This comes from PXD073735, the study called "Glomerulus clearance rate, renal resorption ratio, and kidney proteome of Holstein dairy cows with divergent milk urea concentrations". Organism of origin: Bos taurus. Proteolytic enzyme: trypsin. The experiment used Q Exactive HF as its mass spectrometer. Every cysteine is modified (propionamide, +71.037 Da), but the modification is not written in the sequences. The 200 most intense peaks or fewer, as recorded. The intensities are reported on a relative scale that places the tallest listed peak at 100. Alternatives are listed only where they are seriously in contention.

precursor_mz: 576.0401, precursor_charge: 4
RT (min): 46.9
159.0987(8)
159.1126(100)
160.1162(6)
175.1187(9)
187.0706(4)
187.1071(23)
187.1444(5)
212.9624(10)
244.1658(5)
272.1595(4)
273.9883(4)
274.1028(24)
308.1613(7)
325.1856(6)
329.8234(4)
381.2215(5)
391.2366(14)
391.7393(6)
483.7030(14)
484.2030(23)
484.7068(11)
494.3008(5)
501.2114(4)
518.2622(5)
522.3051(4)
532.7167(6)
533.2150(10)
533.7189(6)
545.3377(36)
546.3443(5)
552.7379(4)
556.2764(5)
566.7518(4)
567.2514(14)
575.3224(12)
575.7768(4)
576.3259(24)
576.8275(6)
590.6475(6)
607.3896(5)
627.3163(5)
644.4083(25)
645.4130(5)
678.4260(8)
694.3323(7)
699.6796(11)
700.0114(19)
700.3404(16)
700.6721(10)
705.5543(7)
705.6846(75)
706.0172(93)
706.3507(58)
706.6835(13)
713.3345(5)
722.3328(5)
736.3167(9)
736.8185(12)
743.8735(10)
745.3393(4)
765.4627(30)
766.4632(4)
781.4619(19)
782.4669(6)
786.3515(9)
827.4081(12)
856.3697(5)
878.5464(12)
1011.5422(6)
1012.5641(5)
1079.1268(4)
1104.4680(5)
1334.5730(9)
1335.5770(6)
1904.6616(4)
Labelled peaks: 175.1187 = y1, 545.3377 = y5, 644.4083 = y6, 781.4619 = y7, 391.2366 = y7++, 1011.5422 = y9, 705.6846 = y18+++, 187.1071 = b2, 786.3515 = b7, 159.1126 = a2, 325.1856 = PIN internal, 160.1162 = a2 iso1, 391.7393 = y7++ iso1, 546.3443 = y5 iso1, 645.4130 = y6 iso1, 706.0172 = y18+++ iso1, 706.3507 = y18+++ iso2, 706.6835 = y18+++ iso3, 782.4669 = y7 iso1
Call: SVGCDRPINYNTEHVGTVLR (prob. 0.90)
Mods: only the fixed ones
Molecular formula: C97H157N31O32S
Explained intensity: 52%
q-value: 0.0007
Protein: Prostaglandin reductase-3 (PTGR3, Q24K16)
Protein's organism: Bos taurus